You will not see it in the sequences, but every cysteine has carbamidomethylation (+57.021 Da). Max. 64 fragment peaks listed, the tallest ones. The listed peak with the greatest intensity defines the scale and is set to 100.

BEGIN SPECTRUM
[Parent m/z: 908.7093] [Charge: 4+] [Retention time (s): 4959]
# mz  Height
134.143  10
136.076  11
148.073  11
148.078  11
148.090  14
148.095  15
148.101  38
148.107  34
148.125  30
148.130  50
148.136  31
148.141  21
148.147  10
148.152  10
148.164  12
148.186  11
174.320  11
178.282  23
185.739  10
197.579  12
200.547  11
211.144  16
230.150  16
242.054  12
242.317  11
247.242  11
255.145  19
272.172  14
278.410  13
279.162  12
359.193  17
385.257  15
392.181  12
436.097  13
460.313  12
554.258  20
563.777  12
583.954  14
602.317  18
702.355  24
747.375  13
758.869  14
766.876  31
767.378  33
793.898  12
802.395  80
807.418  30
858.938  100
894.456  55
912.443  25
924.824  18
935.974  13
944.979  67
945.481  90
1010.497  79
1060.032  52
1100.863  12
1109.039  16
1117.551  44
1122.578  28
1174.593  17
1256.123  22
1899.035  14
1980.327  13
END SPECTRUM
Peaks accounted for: 272.172: y2 +PR, 385.257: y3 +L, 702.355: y12²⁺, 766.876: y13²⁺ +E, 802.395: y14²⁺ +A, 858.938: y15²⁺ +L, 894.456: y16²⁺ +A, 944.979: y17²⁺ +T, 1010.497: y18²⁺ +M, 1060.032: y19²⁺ +V, 1117.551: y20²⁺ +D, 230.150: b2 +TK, 359.193: b3 +E, 912.443: b9, 1122.578: b11 +PL, 255.145: y2-NH3, 935.974: y17-H2O²⁺, 1109.039: y20-NH3²⁺, 211.144: internal-PL, 392.181: internal-YLD, 554.258: internal-PGAQAE, 602.317: internal-PLYLD, 136.076: imm(Y), 767.378: y13²⁺+i, 945.481: y17²⁺+i
Suggested sequence: TKEPGAQAEPLYLDVMTALAEAFNNGERETLPR
Match confidence: 90%
PTMs: none; Error: +2.6 ppm; Intensity explained: 58%; Bond coverage: 15 of 32; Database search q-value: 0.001; Source protein: Probable pyruvate-flavodoxin oxidoreductase (ydbK, P52647); Species: Escherichia coli; Stretches of unproven order: T1-K2, P4-E9, P10-L11, Y12-L13, A22-T30, P32-R33

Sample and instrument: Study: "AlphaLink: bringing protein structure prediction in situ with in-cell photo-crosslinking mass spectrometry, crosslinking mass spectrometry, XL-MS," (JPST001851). The material is from Escherichia coli. Recorded for this sample: run type: fraction series; strain: K12; material: cells; treatment: photo-leucine labelling and in-cell UV crosslinking; dose: 0.75 mM photo-leucine; time: 22 h growth; medium: M9 minimal medium with 0.2% glucose; extract: membrane fraction, crosslinked peptides enriched by SCX and SEC; fraction: SCX18_SEC6. The proteins had been digested by trypsin. Acquired on Orbitrap Fusion Lumos.